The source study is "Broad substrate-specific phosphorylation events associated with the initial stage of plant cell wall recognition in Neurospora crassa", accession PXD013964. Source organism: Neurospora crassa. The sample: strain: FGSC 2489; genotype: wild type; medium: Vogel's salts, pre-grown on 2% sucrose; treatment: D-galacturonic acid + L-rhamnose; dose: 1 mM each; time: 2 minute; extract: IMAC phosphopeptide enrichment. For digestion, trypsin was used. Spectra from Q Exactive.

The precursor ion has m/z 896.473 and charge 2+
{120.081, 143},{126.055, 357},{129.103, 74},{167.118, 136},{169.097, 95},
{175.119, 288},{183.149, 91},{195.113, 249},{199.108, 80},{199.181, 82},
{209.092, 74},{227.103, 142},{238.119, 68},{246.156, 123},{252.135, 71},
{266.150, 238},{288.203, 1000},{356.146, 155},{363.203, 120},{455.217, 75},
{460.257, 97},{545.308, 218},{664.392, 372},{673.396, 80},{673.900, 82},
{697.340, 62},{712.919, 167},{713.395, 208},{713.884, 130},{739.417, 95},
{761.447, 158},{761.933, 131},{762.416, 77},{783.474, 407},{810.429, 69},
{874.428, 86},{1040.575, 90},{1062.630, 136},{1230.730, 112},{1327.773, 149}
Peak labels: {"175.119": "y1 +R", "288.203": "y2 +L", "783.474": "y7", "810.429": "y15^2", "1062.630": "y10-H3PO4", "1230.730": "y12-H3PO4", "1327.773": "y13-H3PO4", "664.392": "y13-H3PO4^2", "712.919": "y14-H3PO4^2", "761.447": "y15-H3PO4^2", "252.135": "b3-H2O", "167.118": "PP-CO internal", "169.097": "PA internal", "195.113": "PP internal", "199.108": "TP internal", "266.150": "PPA internal", "363.203": "PPPA internal", "460.257": "PPPPA internal"}
What it could be:
1) ATPPPPAPLS[Phospho]PGLIDLR [0.99]
Calculated mass: 1790.9332 Da | Bond coverage: 4 of 16 | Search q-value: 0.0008 | From protein: Multisynthetase complex auxiliary component p43 (NCU06307, Q7SAC3) | Protein positions: 212-228 | Organism: Neurospora crassa | Observed mass: 1790.931 Da | Residues whose order the peaks leave open: A1-T2, P3-S10, P11-D15